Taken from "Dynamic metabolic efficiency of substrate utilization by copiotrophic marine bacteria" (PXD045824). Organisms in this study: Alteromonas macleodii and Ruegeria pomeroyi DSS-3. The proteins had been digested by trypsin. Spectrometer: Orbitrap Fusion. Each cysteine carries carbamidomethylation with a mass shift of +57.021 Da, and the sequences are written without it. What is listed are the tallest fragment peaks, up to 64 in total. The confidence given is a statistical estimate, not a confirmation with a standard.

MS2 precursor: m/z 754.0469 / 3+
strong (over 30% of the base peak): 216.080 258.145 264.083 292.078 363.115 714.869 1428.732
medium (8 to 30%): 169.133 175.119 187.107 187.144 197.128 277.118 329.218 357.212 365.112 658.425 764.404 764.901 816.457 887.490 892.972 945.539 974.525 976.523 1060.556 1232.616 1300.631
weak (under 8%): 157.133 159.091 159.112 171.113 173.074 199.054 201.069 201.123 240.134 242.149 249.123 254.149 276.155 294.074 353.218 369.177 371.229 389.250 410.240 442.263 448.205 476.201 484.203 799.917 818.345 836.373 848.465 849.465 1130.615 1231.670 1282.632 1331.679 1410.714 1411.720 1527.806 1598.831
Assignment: CMAISVAVPVGDDTADRLIEK
Confidence in the match: very high
PTMs: only the fixed ones
Chemical formula: C95H162N26O33S2
Precursor error: -2.2 ppm
Intensity explained: 71%
Bond coverage: 13 of 20
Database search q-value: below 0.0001
Taxon: Ruegeria pomeroyi
Order not fixed by the main ion series: C1-M2, G11-D12, T14-D16, R17-I19, E20-K21
Fragment assignments: 159.112 -> int(SV-CO), 169.133 -> int(VP-CO), 171.113 -> int(VA), 187.107 -> int(SV), 197.128 -> int(VP), 201.123 -> int(IS), 254.149 -> int(PVG), 258.145 -> y2-H2O, 264.083 -> a2, 276.155 -> y2, 292.078 -> b2, 353.218 -> int(VPVG), 357.212 -> int(SVAV), 363.115 -> b3, 369.177 -> int(PVGD), 371.229 -> y3-H2O, 448.205 -> a4, 476.201 -> b4, 484.203 -> int(PVGDD), 658.425 -> y5, 714.869 -> y13^2+, 764.404 -> y14^2+, 764.901 -> y14^2+ isotope, 799.917 -> y15^2+, 849.465 -> y16^2+, 892.972 -> y17^2+, 945.539 -> y8, 976.523 -> y19-NH3^2+, 1060.556 -> y9, 1232.616 -> y11, 1331.679 -> y12, 1410.714 -> y13-H2O, 1411.720 -> y13-NH3, 1428.732 -> y13, 1527.806 -> y14, 1598.831 -> y15